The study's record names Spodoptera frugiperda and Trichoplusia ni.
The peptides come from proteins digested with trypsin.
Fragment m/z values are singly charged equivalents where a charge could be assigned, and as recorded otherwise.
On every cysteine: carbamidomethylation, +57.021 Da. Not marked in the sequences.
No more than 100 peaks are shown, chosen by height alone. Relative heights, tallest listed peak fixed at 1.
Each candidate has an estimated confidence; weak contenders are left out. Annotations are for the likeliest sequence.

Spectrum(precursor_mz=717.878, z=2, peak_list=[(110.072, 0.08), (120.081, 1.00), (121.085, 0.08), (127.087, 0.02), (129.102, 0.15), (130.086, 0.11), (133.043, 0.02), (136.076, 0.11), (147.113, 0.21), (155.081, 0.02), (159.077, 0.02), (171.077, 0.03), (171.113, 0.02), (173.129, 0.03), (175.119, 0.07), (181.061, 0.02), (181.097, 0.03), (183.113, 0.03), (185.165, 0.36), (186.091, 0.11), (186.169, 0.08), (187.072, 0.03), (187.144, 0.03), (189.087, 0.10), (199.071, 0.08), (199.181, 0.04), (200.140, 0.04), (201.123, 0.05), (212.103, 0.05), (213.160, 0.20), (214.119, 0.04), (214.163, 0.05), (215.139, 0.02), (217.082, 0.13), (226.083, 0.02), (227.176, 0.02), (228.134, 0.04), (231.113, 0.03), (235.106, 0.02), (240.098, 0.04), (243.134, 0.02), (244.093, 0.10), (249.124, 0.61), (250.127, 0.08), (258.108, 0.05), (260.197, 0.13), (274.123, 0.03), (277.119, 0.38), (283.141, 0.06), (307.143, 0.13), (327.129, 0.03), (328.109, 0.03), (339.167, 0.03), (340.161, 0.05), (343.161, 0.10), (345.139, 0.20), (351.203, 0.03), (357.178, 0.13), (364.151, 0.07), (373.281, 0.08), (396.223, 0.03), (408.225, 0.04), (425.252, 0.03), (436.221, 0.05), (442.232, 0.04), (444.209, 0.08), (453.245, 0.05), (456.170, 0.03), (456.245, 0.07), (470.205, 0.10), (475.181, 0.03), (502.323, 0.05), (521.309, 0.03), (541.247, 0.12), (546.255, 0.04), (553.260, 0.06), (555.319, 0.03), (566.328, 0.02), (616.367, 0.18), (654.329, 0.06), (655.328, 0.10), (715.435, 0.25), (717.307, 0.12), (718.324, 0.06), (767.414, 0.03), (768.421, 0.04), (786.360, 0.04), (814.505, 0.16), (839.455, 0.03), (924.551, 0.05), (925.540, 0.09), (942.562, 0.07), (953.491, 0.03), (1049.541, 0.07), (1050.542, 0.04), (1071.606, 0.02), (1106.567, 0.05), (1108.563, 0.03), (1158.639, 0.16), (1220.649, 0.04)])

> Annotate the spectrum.
y1	147.113
y2	260.197
y3	373.281
y4	502.323
y5	616.367
y6	715.435
y7	814.505
y8	942.562
y9	1071.606
y10	1158.639
b2	277.119
b3	364.151
y1-H2O	129.102
y1-NH3	130.086
y8-H2O	924.551
y8-NH3	925.540
b4-H2O	475.181
a2	249.124
ES-CO internal	189.087
ES-H2O internal	199.071
LL-CO internal	199.181
QV-CO internal	200.140
VN internal	214.119
EL-CO internal	215.139
ES internal	217.082
NE-H2O internal	226.083
LL internal	227.176
QV internal	228.134
EQ-H2O internal	240.098
EL internal	243.134
NE internal	244.093
EQ internal	258.108
SEQ-H2O internal	327.129
EQV-H2O internal	339.167
VNE internal	343.161
SEQ internal	345.139
EQV internal	357.178
VVNE internal	442.232
SEQV internal	444.209
EQVV internal	456.245
immonium F	120.081
immonium F M+1	121.085
a2 M+1	250.127

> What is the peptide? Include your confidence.
FESEQVVNELLK (99%)